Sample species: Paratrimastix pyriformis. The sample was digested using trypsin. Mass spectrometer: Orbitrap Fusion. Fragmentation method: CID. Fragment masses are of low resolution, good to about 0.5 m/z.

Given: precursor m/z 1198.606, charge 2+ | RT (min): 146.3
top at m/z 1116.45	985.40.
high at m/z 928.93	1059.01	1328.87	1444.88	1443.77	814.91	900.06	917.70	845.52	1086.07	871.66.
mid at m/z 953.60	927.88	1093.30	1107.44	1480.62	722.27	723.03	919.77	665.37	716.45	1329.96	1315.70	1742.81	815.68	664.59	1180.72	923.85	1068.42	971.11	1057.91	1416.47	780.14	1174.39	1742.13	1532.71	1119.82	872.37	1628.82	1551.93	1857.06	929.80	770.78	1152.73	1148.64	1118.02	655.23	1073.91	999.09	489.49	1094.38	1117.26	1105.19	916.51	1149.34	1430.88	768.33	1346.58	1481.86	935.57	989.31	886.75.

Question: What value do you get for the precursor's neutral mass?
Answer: 2395.197 Da, calculated as (m/z − 1.00728) × 2.

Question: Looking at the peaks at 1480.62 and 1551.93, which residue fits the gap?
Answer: Gap: 71.31 | Match: alanine (A) | Residue mass: 71.04

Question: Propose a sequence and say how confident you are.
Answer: (+229.16)-K(+229.16)EEAPAEDDGGALGGLFDF - confident

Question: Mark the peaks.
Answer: 655.23 = y6, 768.33 = y7, 953.60 = y10, 1068.42 = y11, 1480.62 = y15, 1551.93 = y16, 716.45 = b2, 845.52 = b3, 916.51 = b4, 1328.87 = b8, 1443.77 = b9, 1628.82 = b12, 814.91 = b12^2, 1742.13 = b13, 871.66 = b13^2, 900.06 = b14^2, 928.93 = b15^2, 985.40 = b16^2, 1059.01 = b17^2, 1116.45 = b18^2, 935.57 = y10-H2O, 1329.96 = b8 isotope, 1444.88 = b9 isotope

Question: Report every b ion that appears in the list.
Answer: b2, b3, b4, b8, b9, b12, b13, b14, b15, b16, b17 and b18.

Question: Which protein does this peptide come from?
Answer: 60S acidic ribosomal protein P1 (PAPYR_11748, A0ABQ8U5K9), residues 96 to 114.

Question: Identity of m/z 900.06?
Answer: The ion b14^2 accounts for m/z 900.06: the first 14 residues (KEEAPAEDDGGALG), charge 2+.